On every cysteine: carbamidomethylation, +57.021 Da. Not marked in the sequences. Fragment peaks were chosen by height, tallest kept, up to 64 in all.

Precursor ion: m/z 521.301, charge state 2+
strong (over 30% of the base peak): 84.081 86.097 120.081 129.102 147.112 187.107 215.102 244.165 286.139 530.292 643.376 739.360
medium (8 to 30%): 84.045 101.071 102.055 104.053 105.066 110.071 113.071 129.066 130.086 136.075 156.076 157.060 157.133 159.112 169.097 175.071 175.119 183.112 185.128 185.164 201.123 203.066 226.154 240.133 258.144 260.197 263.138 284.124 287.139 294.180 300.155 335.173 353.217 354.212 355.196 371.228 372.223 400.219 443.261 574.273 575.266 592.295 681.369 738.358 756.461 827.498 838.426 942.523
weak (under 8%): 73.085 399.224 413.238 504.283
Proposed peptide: VDALLSAQPK
Reliability: 0.99
Next best: none
PTMs: none
Share of listed intensity explained: 67%
Bonds covered: 9 of 9
Neutral mass: 1040.587 Da
Order not fixed by the main ion series: none
Ion assignments: 86.097 = immonium L/I; 215.102 = b2; 286.139 = b3; 244.165 = y2; 643.376 = y6; 530.292 = y5; 129.102 = y1-H2O; 147.112 = y1; 84.081 = immonium K-NH3; 187.107 = a2; 827.498 = y8; 84.045 = immonium Q-NH3; 300.155 = DAL internal; 756.461 = y7; 101.071 = immonium Q; 130.086 = y1-NH3; 157.133 = AL-CO internal; 942.523 = y9; 201.123 = LS internal; 355.196 = y3-NH3; 400.219 = LSAQ internal; 354.212 = y3-H2O; 371.228 = a4; 185.128 = AL internal; 226.154 = y2-H2O; 258.144 = a3; 443.261 = y4; 183.112 = LS-H2O internal; 372.223 = y3; 399.224 = b4; 413.238 = DALL internal

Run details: The specimen is from Mus musculus. Recorded for this sample: material: whole brain; genotype: microglia-specific Grb2 knockout (Cx3cr1-Cre Grb2 fl/fl); health: hydrocephalus. Digestion enzyme: trypsin. MS2 spectra: HCD, acquired on Q Exactive Plus.